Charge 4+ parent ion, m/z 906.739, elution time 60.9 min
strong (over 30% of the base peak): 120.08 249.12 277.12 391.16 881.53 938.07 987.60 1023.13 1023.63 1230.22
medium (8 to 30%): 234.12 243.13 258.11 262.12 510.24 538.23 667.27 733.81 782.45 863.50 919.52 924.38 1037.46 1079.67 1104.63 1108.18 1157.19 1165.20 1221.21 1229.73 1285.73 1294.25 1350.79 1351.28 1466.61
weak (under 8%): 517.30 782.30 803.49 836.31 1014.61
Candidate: FENFEDAALEENGLAVIGVFLKLGKHHKELQK 99%
Modified residues: none; Chemical formula: C166H259N43O48; From protein: Carbonic anhydrase 5B, mitochondrial (CA5B, Q9Y2D0); Species: Homo sapiens; Measured neutral mass: 3622.927 Da
Annotation: 120.08 -> imm F; 234.12 -> internal NF-CO; 243.13 -> internal LE; 249.12 -> a2; 258.11 -> internal DAA; 262.12 -> internal NF; 277.12 -> b2; 391.16 -> b3; 510.24 -> a4; 517.30 -> y4; 538.23 -> b4; 667.27 -> b5; 782.30 -> b6; 782.45 -> y6; 803.49 -> y13++; 836.31 -> b7-NH3; 881.53 -> y15++; 919.52 -> y7; 924.38 -> b8; 938.07 -> y16++; 987.60 -> y17++; 1014.61 -> y18-NH3++; 1023.13 -> y18++; 1023.63 -> y18++ 13C; 1037.46 -> b9; 1079.67 -> y19++; 1104.63 -> y9; 1108.18 -> y20++; 1165.20 -> y21++; 1221.21 -> y22-NH3++; 1229.73 -> y22++; 1230.22 -> y22++ 13C; 1285.73 -> y23-NH3++; 1294.25 -> y23++; 1350.79 -> y24++; 1351.28 -> y24++ 13C; 1466.61 -> b13

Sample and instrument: Origin (species): Homo sapiens. Proteolysis was carried out with trypsin. Precursors were fragmented using HCD.